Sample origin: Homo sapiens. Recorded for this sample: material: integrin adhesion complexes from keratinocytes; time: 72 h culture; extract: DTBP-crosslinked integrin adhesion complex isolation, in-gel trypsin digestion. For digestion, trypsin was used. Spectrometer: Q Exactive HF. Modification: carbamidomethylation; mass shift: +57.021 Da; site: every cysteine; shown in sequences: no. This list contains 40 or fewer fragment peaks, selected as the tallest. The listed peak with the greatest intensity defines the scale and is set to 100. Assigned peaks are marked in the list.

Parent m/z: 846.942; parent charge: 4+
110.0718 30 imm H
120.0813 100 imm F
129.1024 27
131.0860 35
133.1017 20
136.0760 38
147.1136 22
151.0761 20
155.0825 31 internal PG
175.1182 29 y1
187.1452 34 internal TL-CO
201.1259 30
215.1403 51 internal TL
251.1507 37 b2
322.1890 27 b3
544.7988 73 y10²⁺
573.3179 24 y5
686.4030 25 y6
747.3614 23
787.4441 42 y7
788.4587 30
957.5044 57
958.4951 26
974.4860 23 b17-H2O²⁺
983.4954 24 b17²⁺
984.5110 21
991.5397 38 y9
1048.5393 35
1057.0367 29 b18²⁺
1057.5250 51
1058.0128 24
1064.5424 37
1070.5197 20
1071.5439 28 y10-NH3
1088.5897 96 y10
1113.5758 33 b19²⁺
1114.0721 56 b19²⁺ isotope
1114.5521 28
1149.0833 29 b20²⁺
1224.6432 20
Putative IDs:
- LHAFDQQLDLELRPDSSFLAPGFTLQNVGR (90%)
Modified residues: none
Explained intensity: 60%
Bonds covered: 11 of 29
Protein match: A disintegrin and metalloproteinase with thrombospondin motifs 1 (ADAMTS1, Q9UHI8)
Protein's organism: Homo sapiens
Measured neutral mass: 3383.739 Da
Order taken from the database: L1-H2, F4-S17, G22-F23, Q26-G29